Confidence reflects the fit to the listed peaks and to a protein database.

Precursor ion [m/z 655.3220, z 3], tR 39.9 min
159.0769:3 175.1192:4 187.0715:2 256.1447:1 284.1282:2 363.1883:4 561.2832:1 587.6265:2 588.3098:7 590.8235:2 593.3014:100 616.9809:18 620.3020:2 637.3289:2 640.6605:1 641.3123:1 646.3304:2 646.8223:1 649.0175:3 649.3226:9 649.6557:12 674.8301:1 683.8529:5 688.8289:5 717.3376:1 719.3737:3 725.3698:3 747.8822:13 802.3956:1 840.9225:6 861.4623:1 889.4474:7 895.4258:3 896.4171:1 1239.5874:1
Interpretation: DAPWGAGERWLHGAAVDR (prob. 99%)
Formula: C87H126N28O25 | Calculated monoisotopic mass: 1962.9449 Da | Precursor mass error: -0.4 ppm | Intensity explained: 92% | Measured neutral mass: 1962.944 Da | Order taken from the database: G7-E8, R9-L11, A14-D17
Labelled peaks:
a2	159.0769
y1	175.1192
b2	187.0715
y7++	363.1883
y6	588.3098
y10++	590.8235
y16+++	593.3014
y17+++	616.9809
b11++	620.3020
y11-H2O++	646.3304
y11-NH3++	646.8223
parent-H2O+++	649.3226
parent-H2O+++ isotope	649.6557
y12++	683.8529
b12++	688.8289
b13++	717.3376
y13++	719.3737
y7	725.3698
y14++	747.8822
y15++	840.9225
y16++	889.4474
b17++	895.4258
b11	1239.5874

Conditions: Recorded for this sample: run type: standard. MS2 fragmentation method: HCD. These are synthetic peptides, not a digest.